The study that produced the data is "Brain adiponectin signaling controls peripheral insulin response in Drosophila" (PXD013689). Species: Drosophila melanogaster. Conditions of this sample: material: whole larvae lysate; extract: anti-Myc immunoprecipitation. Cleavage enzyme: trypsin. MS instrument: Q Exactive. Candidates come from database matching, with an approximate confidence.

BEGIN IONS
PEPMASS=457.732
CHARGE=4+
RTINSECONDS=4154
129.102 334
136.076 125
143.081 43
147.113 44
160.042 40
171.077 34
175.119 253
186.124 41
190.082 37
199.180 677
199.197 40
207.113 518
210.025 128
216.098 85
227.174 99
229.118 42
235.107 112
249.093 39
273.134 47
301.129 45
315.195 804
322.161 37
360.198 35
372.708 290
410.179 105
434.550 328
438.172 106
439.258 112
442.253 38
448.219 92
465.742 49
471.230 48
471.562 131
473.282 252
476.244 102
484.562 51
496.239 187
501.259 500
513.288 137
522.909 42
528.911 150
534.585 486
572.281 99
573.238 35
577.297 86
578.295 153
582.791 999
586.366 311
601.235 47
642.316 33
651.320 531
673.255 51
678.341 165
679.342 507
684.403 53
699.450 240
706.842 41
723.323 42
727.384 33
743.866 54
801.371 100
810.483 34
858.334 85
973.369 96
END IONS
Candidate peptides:
* LIDGQHYAADDVAQRR, near certain, 99%
PTMs: none | Elemental formula: C77H122N26O26 | Theoretical neutral mass: 1826.9024 Da | Explained intensity: 64% | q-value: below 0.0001 | Protein's organism: Drosophila melanogaster | Measured neutral mass: 1826.899 Da | Order not shown by the fragments: G4-Q5, A9-D10, V12-R15
Annotation: y10^2 at 582.791, y5^2 at 315.195, a2 at 199.180, y11^2 at 651.320, int YA-CO at 207.113, y9^2 at 501.259, y14^3 at 534.585, y11^3 at 434.550, y6^2 at 372.708, y1 at 175.119, y13^3 at 496.239, y4-NH3 at 513.288, immonium Y at 136.076, int YA at 235.107, int DGQH at 438.172, y14^2 at 801.371, b2 at 227.174, y15^3 at 572.281, y13^2 at 743.866, y8^2 at 465.742, int HY-CO at 273.134, int HY at 301.129, int AA at 143.081, int ID at 229.118, y12-NH3^2 at 706.842, y3-NH3 at 442.253, y11-H2O^2 at 642.316, y6-NH3 at 727.384
Probable co-eluting peptide: NTLLLQGR (2+), giving b2 at 216.098, y3 at 360.198, y4 at 473.282, y5 at 586.366, y6 at 699.450